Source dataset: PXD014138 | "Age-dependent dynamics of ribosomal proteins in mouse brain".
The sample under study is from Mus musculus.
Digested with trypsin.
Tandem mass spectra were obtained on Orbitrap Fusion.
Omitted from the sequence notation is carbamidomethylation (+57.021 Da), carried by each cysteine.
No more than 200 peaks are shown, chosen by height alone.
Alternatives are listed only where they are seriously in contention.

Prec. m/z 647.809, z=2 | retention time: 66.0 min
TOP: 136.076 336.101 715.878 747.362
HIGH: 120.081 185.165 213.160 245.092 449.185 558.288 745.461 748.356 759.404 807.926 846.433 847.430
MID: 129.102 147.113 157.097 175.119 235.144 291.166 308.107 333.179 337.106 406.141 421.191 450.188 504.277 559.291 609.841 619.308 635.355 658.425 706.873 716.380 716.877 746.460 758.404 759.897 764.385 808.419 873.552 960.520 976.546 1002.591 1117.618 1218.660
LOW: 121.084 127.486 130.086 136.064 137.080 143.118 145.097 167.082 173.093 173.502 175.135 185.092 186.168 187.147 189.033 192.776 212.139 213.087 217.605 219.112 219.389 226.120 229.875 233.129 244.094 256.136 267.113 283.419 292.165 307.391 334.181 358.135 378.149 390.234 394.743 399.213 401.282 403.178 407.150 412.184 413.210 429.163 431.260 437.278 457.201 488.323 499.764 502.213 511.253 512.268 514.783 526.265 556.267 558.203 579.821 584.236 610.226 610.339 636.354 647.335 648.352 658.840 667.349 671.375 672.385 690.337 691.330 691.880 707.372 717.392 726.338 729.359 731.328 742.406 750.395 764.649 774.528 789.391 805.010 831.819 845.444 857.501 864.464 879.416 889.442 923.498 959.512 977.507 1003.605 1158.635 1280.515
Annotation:
- y1, 147.113
- y3, 291.166
- y4, 390.234
- y5, 504.277
- y6, 619.308
- y7, 690.337
- y8, 747.362
- y9, 846.433
- y10, 959.512
- b1, 189.033
- b2, 336.101
- b3, 449.185
- y1-H2O, 129.102
- y1-NH3, 130.086
- a2, 308.107
- a3, 421.191
- int GAD, 244.094
- int GADN, 358.135
- immonium F, 120.081
- immonium F isotope, 121.084
- b2 isotope, 337.106
- b3 isotope, 450.188
- y9 isotope, 847.430
Peptide: [Formyl]-CFIVGADNVGSK - 0.90
Modifications: formylation on the N-terminus
Chemical formula: C55H87N15O19S
Calculated mass: 1293.6023 Da
Intensity explained: 30%
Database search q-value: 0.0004
From protein: Large ribosomal subunit protein uL10 (Rplp0, P14869)
Position in protein: 27-38
Measured neutral mass: 1293.603 Da
Order not fixed by the main ion series: G10-S11